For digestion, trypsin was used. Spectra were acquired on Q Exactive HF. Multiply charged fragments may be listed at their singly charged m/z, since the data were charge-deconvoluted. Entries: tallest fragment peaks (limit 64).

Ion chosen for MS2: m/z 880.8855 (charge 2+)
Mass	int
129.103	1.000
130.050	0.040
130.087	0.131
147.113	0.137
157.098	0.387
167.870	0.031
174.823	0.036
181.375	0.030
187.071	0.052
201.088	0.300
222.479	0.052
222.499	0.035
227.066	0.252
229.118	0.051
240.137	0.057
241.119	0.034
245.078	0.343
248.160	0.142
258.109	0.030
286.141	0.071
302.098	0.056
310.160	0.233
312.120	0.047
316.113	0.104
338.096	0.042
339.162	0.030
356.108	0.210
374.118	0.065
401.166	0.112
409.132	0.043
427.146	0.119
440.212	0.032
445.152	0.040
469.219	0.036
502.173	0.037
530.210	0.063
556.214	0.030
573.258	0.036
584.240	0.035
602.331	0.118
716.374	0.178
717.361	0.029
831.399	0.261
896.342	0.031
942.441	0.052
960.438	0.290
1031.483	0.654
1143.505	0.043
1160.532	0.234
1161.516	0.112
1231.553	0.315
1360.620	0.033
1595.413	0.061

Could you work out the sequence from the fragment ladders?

Precursor neutral mass is 1759.756 Da (m/z 880.8855, charge state 2+).

y series, reading in from the C-terminus, initial value water plus a proton (19.018):
y1 147.113: +128.095 = K
y2 248.160: +101.047 = T
y3 602.331: +354.171 = K(+226.08)
y4 716.374: +114.043 = N
y5 831.399: +115.025 = D
y6 960.438: +129.039 = E
y7 1031.483: +71.045 = A
y8 1160.532: +129.049 = E
y9 1231.553: +71.021 = A
Delta mass, final y ion to intact peptide (MH+): 529.21 = an unread stretch

The b-ion series, read from the N-terminus, with a start of 1.007 (one proton):
b 157.098: +156.091 = maybe R, or G + V; order not shown
b 286.141: +129.043 = E
b 401.166: +115.025 = D
b 530.210: +129.044 = E

From these steps alone: <gap 156.091>EDEAEAEDNK[Biotin]TK.

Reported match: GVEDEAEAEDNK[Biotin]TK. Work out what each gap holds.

Gap 156.091 -> GV (156.090)
Peptide mass: 1759.757 Da (calculated).

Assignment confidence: 0.90
Labelled peaks: a2 (129.103); y1-NH3 (130.087); y1 (147.113); b2 (157.098); internal EA (201.088); internal ED-H2O (227.066); internal VE (229.118); internal ED (245.078); y2 (248.160); b3 (286.141); internal DEA (316.113); internal EDE-H2O (356.108); internal EDE (374.118); b4 (401.166); internal NK[Biotin] (469.219); b5 (530.210); y3 (602.331); y4 (716.374); y5 (831.399); y6-H2O (942.441); y6 (960.438); y7 (1031.483); y8-NH3 (1143.505); y8 (1160.532); y9 (1231.553); y10 (1360.620)